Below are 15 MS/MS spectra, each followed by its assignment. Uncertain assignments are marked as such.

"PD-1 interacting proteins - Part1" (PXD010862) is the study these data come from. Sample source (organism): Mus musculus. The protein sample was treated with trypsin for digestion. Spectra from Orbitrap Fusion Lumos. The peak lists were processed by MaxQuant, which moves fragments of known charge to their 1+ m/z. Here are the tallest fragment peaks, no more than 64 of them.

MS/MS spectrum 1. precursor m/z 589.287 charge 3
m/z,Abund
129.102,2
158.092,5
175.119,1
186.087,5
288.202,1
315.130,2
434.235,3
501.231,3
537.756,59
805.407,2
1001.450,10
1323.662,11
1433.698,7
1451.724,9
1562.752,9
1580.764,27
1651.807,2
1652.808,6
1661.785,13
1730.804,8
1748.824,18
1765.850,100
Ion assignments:
1765.85 → precursor
1580.76 → y13
1323.66 → y11
1451.72 → y12
1562.75 → y13-H2O
158.09 → a2
186.09 → b2
434.24 → y4
1651.81 → y14
315.13 → b3
175.12 → y1
Best hit: NAEQFKDQADK[+57.0215]ASTR [40%] / NAEQFKDQAD[+57.0215]KASTR [25%]

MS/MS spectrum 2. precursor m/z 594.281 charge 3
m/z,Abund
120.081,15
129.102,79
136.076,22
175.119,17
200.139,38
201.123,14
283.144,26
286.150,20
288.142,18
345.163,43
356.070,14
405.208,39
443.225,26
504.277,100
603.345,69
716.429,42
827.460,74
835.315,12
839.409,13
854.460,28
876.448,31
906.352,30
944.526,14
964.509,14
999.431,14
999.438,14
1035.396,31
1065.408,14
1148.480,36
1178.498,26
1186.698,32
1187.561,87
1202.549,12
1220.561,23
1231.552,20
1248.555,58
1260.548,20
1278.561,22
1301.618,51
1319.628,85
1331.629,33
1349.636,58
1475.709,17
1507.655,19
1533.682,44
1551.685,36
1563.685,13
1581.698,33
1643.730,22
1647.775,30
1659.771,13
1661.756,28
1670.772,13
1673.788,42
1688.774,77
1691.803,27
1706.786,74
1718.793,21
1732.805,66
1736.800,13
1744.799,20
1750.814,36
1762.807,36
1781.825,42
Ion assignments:
504.28 → y4
827.46 → y7-H2O
603.35 → y5
716.43 → y6
405.21 → y3
200.14 → b2
1581.70 → y14
1178.50 → b11
286.15 → y2-H2O
175.12 → y1
1065.41 → b10
1563.69 → y14-H2O
Best hit: AKIEESPGAELVVTER + an iron(III) ion in place of three protons (+52.911 Da) (site open) [40%]

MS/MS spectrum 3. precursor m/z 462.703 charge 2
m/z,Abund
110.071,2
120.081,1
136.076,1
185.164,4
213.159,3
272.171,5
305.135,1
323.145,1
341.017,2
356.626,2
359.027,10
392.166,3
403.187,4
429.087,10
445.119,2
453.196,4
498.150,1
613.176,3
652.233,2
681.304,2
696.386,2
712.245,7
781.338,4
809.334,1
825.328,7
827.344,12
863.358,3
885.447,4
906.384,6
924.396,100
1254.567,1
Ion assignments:
924.40 → precursor
712.25 → y7
825.33 → y8
185.16 → a2
781.34 → a8
213.16 → b2
613.18 → y6
498.15 → y5
809.33 → b8
Best hit: VLVDEGSAP and a calcium ion in place of two protons (+37.947 Da), position not fixed by the fragments [40%]

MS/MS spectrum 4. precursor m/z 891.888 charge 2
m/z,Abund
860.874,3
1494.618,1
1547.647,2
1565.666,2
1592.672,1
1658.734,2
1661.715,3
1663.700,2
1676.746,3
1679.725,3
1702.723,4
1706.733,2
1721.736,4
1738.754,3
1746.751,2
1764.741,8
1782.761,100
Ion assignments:
1782.76 → precursor
1494.62 → b12
Best hit: YFQFQEEGKEGENR with a sodium ion in place of a proton (+21.982 Da) (unlocalised) [25%]

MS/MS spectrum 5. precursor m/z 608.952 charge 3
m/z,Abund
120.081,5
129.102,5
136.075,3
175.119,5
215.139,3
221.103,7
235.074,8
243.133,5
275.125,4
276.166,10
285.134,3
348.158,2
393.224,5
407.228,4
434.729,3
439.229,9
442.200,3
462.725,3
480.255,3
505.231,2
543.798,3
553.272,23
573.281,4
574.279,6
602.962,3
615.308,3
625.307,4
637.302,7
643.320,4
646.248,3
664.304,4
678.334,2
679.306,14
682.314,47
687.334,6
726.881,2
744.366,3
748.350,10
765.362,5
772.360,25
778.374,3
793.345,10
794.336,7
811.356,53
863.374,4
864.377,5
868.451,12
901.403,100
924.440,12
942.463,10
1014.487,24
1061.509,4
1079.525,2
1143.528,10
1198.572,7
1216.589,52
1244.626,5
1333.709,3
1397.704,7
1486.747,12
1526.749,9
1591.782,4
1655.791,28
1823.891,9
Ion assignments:
901.40 → b7
811.36 → y6
682.31 → y5
772.36 → b6
1014.49 → b8
553.27 → y4
924.44 → y7
1143.53 → b9
793.35 → y6-H2O
276.17 → y2
439.23 → y3
794.34 → y6-NH3
175.12 → y1
243.13 → internal EL
393.22 → b3
643.32 → b5
664.30 → y5-H2O
625.31 → b5-H2O
136.08 → Imm-Y
215.14 → internal EL-CO
744.37 → a6
442.20 → b7-H2O++
462.73 → y7++
480.26 → b4
Best hit: VVH[+57.0215]SYEELEENYTR [60%] / [+57.0215]-VVHSYEELEENYTR [15%]

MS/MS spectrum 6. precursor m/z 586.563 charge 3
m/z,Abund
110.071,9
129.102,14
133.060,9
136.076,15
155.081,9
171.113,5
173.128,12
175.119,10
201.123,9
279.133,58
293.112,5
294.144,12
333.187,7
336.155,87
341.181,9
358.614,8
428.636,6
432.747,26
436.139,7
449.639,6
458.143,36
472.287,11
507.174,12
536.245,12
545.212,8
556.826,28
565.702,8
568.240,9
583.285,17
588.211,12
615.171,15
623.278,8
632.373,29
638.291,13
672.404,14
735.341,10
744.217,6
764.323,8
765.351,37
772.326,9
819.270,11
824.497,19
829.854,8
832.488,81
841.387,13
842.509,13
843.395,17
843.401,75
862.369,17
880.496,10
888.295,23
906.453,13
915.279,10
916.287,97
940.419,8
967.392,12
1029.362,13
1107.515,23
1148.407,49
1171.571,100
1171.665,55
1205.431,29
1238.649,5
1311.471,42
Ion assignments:
843.40 → y7
458.14 → b7++
583.29 → y5
136.08 → Imm-Y
615.17 → b4
588.21 → b9++
175.12 → y1
915.28 → b7
940.42 → y8-NH3
333.19 → y3
744.22 → b5
Best hit: RFEEEGNPYYSSAR with an iron(III) ion in place of three protons (+52.911 Da) (unlocalised) [40%]

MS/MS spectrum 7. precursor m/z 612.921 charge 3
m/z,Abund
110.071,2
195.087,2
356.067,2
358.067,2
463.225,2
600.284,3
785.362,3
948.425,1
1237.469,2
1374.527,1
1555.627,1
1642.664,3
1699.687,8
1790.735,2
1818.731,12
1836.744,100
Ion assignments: none
Best hit: unassigned

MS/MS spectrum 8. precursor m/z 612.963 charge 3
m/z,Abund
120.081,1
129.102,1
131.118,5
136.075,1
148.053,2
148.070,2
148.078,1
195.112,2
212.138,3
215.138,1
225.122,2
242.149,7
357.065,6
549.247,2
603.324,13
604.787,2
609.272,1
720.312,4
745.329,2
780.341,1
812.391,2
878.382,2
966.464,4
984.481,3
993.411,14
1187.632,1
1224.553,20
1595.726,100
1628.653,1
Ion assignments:
1595.73 → y15
603.32 → y5
242.15 → b2
966.46 → b10-H2O
984.48 → b10
225.12 → b2-NH3
120.08 → Imm-F
Best hit: LQPSSSPETGLDPFPSR plus a sodium ion in place of a proton (+21.982 Da), site not determined [35%]

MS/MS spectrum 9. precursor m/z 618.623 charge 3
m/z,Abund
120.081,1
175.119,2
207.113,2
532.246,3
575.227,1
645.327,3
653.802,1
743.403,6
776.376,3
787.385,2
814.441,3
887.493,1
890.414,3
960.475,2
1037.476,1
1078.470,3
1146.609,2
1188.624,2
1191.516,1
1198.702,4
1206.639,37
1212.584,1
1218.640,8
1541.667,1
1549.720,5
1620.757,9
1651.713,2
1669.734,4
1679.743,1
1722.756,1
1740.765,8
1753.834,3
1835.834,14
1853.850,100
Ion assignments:
1853.85 → precursor
1740.77 → y14
1669.73 → y13
645.33 → y5-NH3
1078.47 → b9
1651.71 → y13-H2O
175.12 → y1
1679.74 → b14
1722.76 → y14-H2O
1541.67 → y12
Best hit: IAQLEEQLDNETKER with a calcium ion in place of two protons (+37.947 Da); the site is not settled [40%]

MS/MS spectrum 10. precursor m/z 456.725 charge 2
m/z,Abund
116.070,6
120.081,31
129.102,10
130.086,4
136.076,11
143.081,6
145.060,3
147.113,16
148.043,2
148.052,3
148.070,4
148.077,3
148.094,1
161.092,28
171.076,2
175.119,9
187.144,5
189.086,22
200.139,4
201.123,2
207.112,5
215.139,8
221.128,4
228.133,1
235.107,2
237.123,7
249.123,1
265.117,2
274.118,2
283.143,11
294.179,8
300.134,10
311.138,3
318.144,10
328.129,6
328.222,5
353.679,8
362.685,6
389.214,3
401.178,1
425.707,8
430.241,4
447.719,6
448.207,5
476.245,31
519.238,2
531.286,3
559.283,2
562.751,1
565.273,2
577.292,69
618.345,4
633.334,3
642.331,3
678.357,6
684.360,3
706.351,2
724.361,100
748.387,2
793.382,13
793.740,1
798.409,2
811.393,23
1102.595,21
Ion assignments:
724.36 → y6
577.29 → y5
120.08 → Imm-F
476.25 → y4
161.09 → a2
811.39 → y7
189.09 → b2
793.38 → y7-H2O
318.14 → b3-H2O
175.12 → y1
353.68 → y6-H2O++
362.69 → y6++
447.72 → precursor-H2O++
207.11 → internal SF-CO
448.21 → precursor-NH3++
221.13 → internal FT-CO
389.21 → y3
706.35 → y6-H2O
171.08 → b2-H2O
559.28 → y5-H2O
235.11 → internal SF
249.12 → internal FT
Best hit: TSFTSVS[+27.9949]R [85%]
Theoretical neutral mass: 911.4349 Da; Bonds covered: 6 of 7; Source protein: Keratin, type II cytoskeletal 5 (KRT5, P13647)

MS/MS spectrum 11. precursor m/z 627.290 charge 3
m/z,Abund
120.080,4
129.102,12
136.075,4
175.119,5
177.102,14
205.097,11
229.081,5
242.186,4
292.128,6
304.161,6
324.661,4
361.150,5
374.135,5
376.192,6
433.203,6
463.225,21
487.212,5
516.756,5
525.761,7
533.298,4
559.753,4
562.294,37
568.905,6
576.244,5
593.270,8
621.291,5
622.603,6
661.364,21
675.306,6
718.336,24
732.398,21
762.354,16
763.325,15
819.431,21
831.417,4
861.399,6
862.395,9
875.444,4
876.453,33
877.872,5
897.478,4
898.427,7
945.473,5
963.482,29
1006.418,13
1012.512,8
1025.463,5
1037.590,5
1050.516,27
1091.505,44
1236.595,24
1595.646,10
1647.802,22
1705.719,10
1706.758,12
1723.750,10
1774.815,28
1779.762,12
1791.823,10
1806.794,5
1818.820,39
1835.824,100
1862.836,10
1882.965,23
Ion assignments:
762.35 → y6
304.16 → y2
433.20 → y3
175.12 → y1
621.29 → precursor-H2O+++
242.19 → b2
559.75 → b9++
875.44 → y7
Best hit: LKNKHEAMITDLEER, carrying an iron(III) ion in place of three protons (+52.911 Da) at an undetermined site [40%]

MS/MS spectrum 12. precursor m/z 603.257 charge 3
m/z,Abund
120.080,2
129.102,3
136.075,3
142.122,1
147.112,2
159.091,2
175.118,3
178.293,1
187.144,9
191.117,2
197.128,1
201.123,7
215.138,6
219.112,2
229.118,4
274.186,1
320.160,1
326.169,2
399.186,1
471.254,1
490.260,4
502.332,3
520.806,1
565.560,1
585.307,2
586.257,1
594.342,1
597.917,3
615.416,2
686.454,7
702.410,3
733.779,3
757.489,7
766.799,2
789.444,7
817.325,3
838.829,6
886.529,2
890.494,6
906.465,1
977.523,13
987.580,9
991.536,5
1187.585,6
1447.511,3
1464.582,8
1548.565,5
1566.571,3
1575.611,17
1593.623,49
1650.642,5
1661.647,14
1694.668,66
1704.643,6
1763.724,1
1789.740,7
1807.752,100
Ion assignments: none
Best hit: no confident match

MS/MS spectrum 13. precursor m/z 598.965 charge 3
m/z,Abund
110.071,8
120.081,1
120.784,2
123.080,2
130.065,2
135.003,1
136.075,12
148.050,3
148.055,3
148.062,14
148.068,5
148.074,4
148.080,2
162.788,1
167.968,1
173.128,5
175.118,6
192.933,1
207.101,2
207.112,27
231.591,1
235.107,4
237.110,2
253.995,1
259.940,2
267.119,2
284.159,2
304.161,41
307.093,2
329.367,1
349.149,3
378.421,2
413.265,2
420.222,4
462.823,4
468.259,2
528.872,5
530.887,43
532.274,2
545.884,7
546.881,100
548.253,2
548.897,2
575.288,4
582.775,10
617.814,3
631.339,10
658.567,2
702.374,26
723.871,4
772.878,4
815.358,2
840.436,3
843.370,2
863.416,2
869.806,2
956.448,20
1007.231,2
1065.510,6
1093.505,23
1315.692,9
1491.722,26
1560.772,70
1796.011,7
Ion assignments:
1560.77 → y13
304.16 → y2
207.11 → a2
702.37 → y6
1491.72 → b13
1093.51 → b9
956.45 → b8
136.08 → Imm-Y
582.78 → b10++
631.34 → y5
1315.69 → y11
110.07 → Imm-H
175.12 → y1
1065.51 → a9
723.87 → y12++
420.22 → y7++
575.29 → y14+++
235.11 → b2
349.15 → b3
843.37 → b7
532.27 → y4
Best hit: AYNMLDIIHAVIDER with a sodium ion in place of a proton (+21.982 Da); the site is not settled [90%]
Source protein: Propionyl-CoA carboxylase beta chain, mitochondrial (Pccb, Q99MN9)

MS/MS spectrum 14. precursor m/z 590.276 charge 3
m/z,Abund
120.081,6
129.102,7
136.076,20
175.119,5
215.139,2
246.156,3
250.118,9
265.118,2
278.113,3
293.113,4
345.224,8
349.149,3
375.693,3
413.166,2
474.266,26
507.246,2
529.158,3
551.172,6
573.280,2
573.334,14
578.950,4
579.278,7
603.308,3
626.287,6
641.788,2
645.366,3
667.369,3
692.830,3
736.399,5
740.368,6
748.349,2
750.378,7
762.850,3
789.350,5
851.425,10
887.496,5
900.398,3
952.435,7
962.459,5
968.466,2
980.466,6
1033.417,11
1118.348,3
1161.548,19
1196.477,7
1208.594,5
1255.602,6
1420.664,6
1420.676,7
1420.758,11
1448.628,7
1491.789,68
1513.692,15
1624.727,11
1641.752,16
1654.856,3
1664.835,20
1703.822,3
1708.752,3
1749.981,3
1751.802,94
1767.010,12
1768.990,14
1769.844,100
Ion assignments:
474.27 → y4
136.08 → Imm-Y
573.33 → y5
1033.42 → b9
851.43 → y7
345.22 → y3
1196.48 → b10
626.29 → b6
980.47 → y8
736.40 → y6
962.46 → y8-H2O
175.12 → y1
789.35 → b7
Best hit: NKD[-18.0106]QGTYEDYVEGLR [75%] / NKDQGT[-18.0106]YEDYVEGLR [5%]

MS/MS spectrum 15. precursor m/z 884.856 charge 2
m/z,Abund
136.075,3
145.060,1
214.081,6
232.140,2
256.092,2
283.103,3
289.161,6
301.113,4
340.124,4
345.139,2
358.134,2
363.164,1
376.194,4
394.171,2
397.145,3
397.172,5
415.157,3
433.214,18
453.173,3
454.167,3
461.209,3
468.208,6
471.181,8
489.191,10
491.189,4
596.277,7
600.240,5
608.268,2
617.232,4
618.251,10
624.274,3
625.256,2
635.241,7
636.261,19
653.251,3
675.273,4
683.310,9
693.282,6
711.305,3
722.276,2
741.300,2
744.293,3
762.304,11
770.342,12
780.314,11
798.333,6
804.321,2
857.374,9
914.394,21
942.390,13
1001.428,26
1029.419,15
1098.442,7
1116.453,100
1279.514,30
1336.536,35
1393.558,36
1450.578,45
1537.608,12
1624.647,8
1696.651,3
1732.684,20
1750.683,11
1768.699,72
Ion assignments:
1116.45 → y12
1768.70 → precursor
1450.58 → y16
1393.56 → y15
1336.54 → y14
1279.51 → y13
914.39 → y10
433.21 → y5
1029.42 → y11
770.34 → y8
1537.61 → y17
683.31 → y7
857.37 → y9
1624.65 → y18
1098.44 → y12-H2O
596.28 → y6
635.24 → b8-H2O
214.08 → b3-H2O
289.16 → y3
376.19 → y4
301.11 → b4-H2O
415.16 → b6-H2O
136.08 → Imm-Y
653.25 → b8
232.14 → y2
722.28 → b9-H2O
358.13 → b5-H2O
625.26 → a8
145.06 → b2
Best hit: GSSSGGGYSS[+27.9949]GSSSYGSGGR [75%] / GSSSGGGYS[+27.9949]SGSSSYGSGGR [10%]
Source protein: Keratin, type II cytoskeletal 2 epidermal (KRT2, P35908)